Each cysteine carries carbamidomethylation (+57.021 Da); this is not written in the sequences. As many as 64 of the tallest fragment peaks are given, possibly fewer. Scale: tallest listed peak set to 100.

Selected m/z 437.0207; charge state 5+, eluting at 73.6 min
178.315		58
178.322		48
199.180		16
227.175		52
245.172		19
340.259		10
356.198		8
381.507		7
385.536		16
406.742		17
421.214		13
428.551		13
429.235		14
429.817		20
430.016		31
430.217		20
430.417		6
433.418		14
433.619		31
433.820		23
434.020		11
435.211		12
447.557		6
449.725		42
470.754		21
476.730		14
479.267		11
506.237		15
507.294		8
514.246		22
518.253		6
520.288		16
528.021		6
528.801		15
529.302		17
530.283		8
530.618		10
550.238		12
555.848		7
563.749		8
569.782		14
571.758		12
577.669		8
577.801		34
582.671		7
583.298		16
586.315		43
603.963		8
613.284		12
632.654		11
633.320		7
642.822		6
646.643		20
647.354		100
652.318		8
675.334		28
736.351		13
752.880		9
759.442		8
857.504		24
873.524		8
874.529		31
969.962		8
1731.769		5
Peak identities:
- y6 2+, 421.214
- y7 2+ +G, 449.725
- y8 2+ +E, 514.246
- y9 2+ +D, 571.758
- y9 3+, 381.507
- z3 +FER, 435.211
- z4 +D, 550.238
- z8 2+, 506.237
- z9 2+ +D, 563.749
- z10 2+ +V, 613.284
- z12 2+ +VF, 736.351
- z16 3+, 646.643
- b8 2+, 470.754
- b9 2+ +V, 520.288
- b10 2+ +D, 577.801
- b10 3+, 385.536
- b11 3+ +E, 428.551
- b12 3+ +G, 447.557
- c2 +AR, 245.172
- c6 2+, 356.198
- c8 2+ +VF, 479.267
- c9 2+ +V, 528.801
- c10 2+ +D, 586.315
- c13 2+ +EGF, 752.880
- c15 3+ +KD, 583.298
- c17 3+ +FE, 675.334
- b11-H2O 2+, 633.320
- prec-H2O 5+, 433.418
- prec-NH3 5+, 433.619
- prec-NH3 5+ isotope, 433.820
- prec-NH3 5+ 2nd isotope, 434.020
- c9 2+ isotope, 529.302
Possible peptides:
* ARELSHVFVDEGFKDFER [secure]
Modified residues: none; Error: +0.9 ppm; Intensity explained: 48%; Bond coverage: 11 of 17; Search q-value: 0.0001; Precursor neutral mass: 2180.067 Da

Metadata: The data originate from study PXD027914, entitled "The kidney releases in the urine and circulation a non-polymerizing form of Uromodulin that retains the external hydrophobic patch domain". Experimental condition: organism: Homo sapiens; method: Orbitrap Fusion Lumos, trypsin digest, EThcD. The protein sample was treated with trypsin for digestion. Fragmentation mode: EThcD.